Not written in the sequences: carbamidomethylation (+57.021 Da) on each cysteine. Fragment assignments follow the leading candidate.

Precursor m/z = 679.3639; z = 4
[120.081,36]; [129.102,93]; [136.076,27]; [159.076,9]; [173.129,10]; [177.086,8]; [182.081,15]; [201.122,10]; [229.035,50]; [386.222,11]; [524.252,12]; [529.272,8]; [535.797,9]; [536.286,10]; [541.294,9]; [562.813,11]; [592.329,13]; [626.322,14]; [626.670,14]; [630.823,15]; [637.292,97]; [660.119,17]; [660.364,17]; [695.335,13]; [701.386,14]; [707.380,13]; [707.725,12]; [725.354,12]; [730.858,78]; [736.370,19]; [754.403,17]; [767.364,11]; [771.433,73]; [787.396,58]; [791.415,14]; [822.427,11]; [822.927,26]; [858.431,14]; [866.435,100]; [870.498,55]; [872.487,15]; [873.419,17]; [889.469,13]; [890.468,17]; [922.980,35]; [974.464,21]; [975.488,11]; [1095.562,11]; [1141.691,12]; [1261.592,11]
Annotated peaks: 637.292 y5, 736.370 y6, 873.419 y7, 974.464 y8, 630.823 y11 2+, 695.335 y12 2+, 730.858 y13 2+, 787.396 y14 2+, 822.927 y15 2+, 866.435 y16 2+, 922.980 y17 2+, 771.433 b8, 386.222 b8 2+, 870.498 b9, 660.364 b20 3+, 754.403 b8-NH3, 562.813 b12-NH3 2+, 159.076 int(SA), 173.129 int(SL-CO), 201.122 int(SL), 136.076 Imm-Y
Plausible peptides:
  KSLSALGNVISALAEGTKTHVPYRDS [90%]
PTMs: none
Molecular formula: C118H196N34O39
Matched intensity: 59%
Backbone bonds with an ion: 12 of 25
Protein match: Kinesin heavy chain isoform 5C (KIF5C, O60282)
Location: 257-282
Protein's organism: Homo sapiens
Measured neutral mass: 2713.426 Da

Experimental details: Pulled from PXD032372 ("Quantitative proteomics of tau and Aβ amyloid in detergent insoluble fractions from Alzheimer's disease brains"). Organism of origin: Homo sapiens. Sample details: material: frontal cortex; clinical group: Alzheimer's disease. The protease used was Lys-N. Instrument: Orbitrap Eclipse, HCD.